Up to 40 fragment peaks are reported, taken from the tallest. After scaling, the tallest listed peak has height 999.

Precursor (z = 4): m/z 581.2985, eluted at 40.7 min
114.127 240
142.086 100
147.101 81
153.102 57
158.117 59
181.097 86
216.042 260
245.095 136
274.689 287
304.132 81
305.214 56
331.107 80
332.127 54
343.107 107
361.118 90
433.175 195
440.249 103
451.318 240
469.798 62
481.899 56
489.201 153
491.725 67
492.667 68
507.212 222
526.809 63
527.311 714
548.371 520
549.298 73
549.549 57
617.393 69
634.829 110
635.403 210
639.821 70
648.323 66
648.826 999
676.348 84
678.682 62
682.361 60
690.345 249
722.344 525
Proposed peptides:
1. (tmtpro)-K(tmtpro)GSGDY(ph)M(ox)PM(ox)SPK(tmtpro): 99%
Formula: C79[13C]21H164N17[15N]6O32PS2 | Matched intensity: 63% | Bonds covered: 7 of 11 | Source protein: Insulin receptor substrate 1 (IRS1, P35568) | Location: 627-638 | Organism: Homo sapiens | Measured neutral mass: 2321.165 Da
Matched peaks:
y1: 451.318
y2: 548.371
y2²⁺: 274.689
y3: 635.403
y5²⁺: 440.249
b4²⁺: 469.798
b5²⁺: 527.311
b6²⁺: 648.826
b7²⁺: 722.344
y3-H2O: 617.393
b6-H2O²⁺: 639.821
int. M(ox)P: 245.095
int. PM(ox)S: 332.127
immonium Y(ph): 216.042
intact tag: 305.214

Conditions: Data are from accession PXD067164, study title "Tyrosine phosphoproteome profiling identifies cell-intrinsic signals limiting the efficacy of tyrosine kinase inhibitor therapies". The sample comes from Homo sapiens. Conditions of this sample: material: cultured cancer cells; medium: RPMI-1640 with 10% FBS; extract: phosphotyrosine peptide immunoprecipitation then Fe-NTA enrichment. Digest: trypsin. MS instrument: Orbitrap Exploris 480 | fragmentation: HCD.